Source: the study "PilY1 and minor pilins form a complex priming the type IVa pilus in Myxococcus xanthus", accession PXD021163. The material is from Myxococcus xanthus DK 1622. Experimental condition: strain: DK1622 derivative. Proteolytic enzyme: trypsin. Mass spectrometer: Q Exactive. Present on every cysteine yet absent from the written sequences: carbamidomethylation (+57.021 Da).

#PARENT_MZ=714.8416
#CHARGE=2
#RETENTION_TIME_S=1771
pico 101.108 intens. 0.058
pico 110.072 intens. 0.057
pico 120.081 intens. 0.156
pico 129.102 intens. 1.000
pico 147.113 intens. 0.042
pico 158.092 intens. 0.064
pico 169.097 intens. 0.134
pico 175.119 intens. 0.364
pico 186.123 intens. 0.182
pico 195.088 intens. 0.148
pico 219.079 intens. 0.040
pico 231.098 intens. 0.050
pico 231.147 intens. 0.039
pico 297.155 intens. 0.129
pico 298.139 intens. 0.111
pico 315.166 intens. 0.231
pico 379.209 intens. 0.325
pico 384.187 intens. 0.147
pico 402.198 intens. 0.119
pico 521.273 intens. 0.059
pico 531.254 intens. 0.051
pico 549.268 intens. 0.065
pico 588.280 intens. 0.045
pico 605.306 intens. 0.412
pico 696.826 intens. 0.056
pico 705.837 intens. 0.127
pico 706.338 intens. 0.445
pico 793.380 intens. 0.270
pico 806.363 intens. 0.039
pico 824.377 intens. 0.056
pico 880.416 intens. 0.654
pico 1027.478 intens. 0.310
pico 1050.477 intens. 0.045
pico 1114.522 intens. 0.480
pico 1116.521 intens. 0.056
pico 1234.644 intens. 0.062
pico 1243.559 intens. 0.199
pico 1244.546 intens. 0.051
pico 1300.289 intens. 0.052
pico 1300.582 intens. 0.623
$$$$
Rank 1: KGESFSSTPEGFR
Estimated confidence: 99%
Error: +0.4 ppm
Share of listed intensity explained: 72%
Cleavages seen: 9 of 12
Source protein: Polyketide synthase type I (MXAN_4298, Q1D4F0)
Residues: 1275-1287
Order not fixed by the main ion series: S7-T8, P9-E10, G11-F12
Peak labels:
- a1, 101.108
- immonium F, 120.081
- y1-NH3, 158.092
- b2-NH3, 169.097
- y1, 175.119
- b2, 186.123
- b3-H2O, 297.155
- b3-NH3, 298.139
- b3, 315.166
- y3, 379.209
- b4-H2O, 384.187
- b4, 402.198
- a5, 521.273
- b5-H2O, 531.254
- b5, 549.268
- y5-NH3, 588.280
- y5, 605.306
- prec-H2O^2, 705.837
- y7, 793.380
- b8-H2O, 806.363
- b8, 824.377
- y8, 880.416
- y9, 1027.478
- b10, 1050.477
- y10, 1114.522
- y11, 1243.559
- y12, 1300.582